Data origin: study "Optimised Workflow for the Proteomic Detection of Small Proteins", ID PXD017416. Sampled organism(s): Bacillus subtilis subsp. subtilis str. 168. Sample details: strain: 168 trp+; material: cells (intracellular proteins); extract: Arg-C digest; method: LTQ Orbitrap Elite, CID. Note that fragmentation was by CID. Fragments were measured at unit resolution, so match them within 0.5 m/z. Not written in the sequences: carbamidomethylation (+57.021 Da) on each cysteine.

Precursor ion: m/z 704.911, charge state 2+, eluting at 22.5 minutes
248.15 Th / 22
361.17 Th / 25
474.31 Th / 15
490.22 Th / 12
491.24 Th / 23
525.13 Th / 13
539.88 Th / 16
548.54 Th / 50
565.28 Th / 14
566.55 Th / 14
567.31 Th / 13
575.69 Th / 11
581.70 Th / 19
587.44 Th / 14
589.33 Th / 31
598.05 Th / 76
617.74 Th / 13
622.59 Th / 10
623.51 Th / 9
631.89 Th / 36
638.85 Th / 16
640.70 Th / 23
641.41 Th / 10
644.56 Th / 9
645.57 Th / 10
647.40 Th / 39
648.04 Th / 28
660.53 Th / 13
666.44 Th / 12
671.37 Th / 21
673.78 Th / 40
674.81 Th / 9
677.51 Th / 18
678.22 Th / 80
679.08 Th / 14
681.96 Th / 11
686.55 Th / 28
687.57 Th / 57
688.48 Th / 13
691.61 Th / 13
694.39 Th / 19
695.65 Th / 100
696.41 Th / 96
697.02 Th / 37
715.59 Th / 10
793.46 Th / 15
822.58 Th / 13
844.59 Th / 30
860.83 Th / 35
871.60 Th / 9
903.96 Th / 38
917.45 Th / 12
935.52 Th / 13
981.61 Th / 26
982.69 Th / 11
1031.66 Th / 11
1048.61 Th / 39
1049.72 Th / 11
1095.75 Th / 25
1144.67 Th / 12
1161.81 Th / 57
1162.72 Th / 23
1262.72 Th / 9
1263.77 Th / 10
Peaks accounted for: 248.15 -> y(2), 361.17 -> y(3), 474.31 -> y(4), 587.44 -> y(5), 715.59 -> y(6), 844.59 -> y(7), 981.61 -> y(8), 1095.75 -> y(9), 548.54 -> y(9) 2+, 598.05 -> y(10) 2+, 647.40 -> y(11) 2+, 565.28 -> b(5), 694.39 -> b(6), 822.58 -> b(7), 935.52 -> b(8), 1048.61 -> b(9), 1161.81 -> b(10), 1262.72 -> b(11), 631.89 -> b(11) 2+, 917.45 -> b(8)-H2O, 1031.66 -> b(9)-NH3, 1144.67 -> b(10)-NH3, 695.65 -> p-H2O 2+, 982.69 -> y(8) iso1, 1049.72 -> b(9) iso1, 1162.72 -> b(10) iso1
Best match: DVVNHEKLLITK
Probability: 99%
Molecular formula: C63H109N17O19 | Theoretical neutral mass: 1407.8086 Da | Cleavages seen: 11 of 11 | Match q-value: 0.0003